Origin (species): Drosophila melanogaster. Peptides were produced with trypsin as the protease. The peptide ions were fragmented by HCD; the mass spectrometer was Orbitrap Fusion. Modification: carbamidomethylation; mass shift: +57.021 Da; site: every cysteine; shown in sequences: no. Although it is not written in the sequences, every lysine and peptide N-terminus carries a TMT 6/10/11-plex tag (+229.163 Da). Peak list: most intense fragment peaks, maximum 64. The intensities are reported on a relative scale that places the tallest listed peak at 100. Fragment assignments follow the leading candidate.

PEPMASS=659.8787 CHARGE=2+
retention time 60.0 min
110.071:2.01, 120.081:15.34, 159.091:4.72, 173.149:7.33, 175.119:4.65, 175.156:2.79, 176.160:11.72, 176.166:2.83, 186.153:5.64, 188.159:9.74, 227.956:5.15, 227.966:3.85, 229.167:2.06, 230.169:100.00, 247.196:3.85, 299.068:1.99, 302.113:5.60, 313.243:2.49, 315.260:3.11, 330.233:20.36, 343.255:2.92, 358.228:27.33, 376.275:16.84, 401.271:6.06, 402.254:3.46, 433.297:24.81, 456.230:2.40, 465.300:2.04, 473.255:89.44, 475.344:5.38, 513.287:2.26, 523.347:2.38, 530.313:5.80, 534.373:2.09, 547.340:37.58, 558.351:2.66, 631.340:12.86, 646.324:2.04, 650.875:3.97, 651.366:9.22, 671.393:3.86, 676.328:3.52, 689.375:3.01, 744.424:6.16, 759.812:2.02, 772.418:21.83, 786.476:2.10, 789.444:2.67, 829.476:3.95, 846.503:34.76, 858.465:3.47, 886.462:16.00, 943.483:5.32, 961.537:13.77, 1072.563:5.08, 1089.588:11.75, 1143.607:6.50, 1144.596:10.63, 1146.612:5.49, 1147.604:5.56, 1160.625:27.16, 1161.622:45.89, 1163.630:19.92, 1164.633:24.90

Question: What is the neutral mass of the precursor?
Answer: Applying (m/z − 1.00728) × 2 yields 1317.743 Da.

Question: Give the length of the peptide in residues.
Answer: Peptide length = 7 residues.

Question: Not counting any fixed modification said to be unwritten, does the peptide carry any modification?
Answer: Nope.

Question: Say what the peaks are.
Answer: y1 376.275; y2 433.297; y3 547.340; y5 846.503; y6 961.537; b1 358.228; b2 473.255; b4 772.418; b5 886.462; b6 943.483; y3-NH3 530.313; y5-NH3 829.476; b2-NH3 456.230; a1 330.233; a3 631.340; a4 744.424; a5 858.465; precursor-H2O++ 650.875; precursor-NH3++ 651.366; internal DW 302.113; imm(W) 159.091; whole tag 230.169

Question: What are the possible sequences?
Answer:
* QDWLNGK | 95%

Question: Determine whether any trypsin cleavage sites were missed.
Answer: No, none.